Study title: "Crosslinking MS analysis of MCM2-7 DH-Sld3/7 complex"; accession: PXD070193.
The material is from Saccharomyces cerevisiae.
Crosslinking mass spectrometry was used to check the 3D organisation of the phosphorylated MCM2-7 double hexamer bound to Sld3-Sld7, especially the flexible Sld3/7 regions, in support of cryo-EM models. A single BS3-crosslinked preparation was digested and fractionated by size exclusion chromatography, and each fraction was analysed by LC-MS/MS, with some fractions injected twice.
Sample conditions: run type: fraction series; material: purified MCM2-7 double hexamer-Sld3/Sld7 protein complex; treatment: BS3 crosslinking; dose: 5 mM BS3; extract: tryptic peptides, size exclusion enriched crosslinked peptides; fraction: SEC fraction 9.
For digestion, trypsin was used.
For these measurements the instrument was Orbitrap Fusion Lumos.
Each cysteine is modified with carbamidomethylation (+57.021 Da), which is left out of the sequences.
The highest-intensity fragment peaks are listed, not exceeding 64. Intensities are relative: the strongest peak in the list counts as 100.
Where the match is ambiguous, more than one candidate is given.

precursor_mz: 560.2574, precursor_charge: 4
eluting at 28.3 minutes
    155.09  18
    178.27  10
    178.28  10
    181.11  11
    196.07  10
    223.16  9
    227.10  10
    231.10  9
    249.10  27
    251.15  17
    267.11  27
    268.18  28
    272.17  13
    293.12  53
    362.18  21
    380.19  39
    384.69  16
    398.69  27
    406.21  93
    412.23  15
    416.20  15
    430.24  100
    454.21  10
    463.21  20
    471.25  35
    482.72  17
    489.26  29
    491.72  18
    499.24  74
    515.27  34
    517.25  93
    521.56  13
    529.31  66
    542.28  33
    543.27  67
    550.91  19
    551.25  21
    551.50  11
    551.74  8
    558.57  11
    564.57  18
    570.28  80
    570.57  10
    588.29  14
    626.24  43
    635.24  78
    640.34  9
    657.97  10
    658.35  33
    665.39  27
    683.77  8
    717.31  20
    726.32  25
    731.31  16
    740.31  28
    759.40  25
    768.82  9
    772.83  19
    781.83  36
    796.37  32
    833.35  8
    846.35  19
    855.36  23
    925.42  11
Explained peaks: 223.16 is int. HL-28; 227.10 is int. PE; 231.10 is int. TE; 249.10 is b2-18; 251.15 is int. HL; 267.11 is b2; 272.17 is y2; 362.18 is b3-18; 380.19 is b3; 398.69 is b7-18^2+; 412.23 is y4-18; 430.24 is y4; 489.26 is a4; 499.24 is b4-18; 517.25 is b4; 529.31 is y5; 570.28 is b5-18; 570.57 is b16^3+; 588.29 is b5; 626.24 is b12-18^2+; 635.24 is b12^2+; 640.34 is y6-18; 657.97 is y19^3+; 658.35 is y6; 683.77 is b13^2+; 731.31 is b14-18^2+; 740.31 is b14^2+; 759.40 is y7; 768.82 is y15-17^2+; 781.83 is b15-18^2+; 796.37 is b7-18; 846.35 is b16-18^2+; 855.36 is b16^2+
Proposed sequence: EHLHAPEEGSSGPLTEVGTPR plus a calcium ion in place of two protons (+37.947 Da), site not determined
Probability: 0.90
Source protein: DNA replication licensing factor MCM3 (MCM3, P24279); Organism: Saccharomyces cerevisiae; Neutral mass: 2237.000 Da